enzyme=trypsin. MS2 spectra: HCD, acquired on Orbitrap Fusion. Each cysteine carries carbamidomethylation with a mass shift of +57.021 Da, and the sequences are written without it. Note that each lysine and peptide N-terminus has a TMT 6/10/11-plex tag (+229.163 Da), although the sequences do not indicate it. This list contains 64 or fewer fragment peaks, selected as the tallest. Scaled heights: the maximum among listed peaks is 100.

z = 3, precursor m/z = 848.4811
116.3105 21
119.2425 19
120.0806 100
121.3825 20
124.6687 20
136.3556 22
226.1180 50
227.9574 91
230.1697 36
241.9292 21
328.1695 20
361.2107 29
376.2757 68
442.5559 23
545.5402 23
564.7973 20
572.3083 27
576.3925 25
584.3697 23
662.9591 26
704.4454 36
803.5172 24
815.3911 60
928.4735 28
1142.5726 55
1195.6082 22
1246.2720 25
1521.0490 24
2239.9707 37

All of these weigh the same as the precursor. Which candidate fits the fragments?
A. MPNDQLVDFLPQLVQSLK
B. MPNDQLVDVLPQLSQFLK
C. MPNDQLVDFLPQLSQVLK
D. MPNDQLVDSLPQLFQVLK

A
Match counts for b and y ions: 9 for A, 6 for B, 7 for C and 6 for D.

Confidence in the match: firm
Fragment ions: 376.28 [y1 +K], 576.39 [y3 +SL], 704.45 [y4 +Q], 803.52 [y5 +V], 361.21 [b1 +M], 572.31 [b3 +PN], 815.39 [b5 +DQ], 928.47 [b6 +L], 1142.57 [b8 +VD], 226.12 [int. PQ], 120.08 [imm. F], 230.17 [tag ion]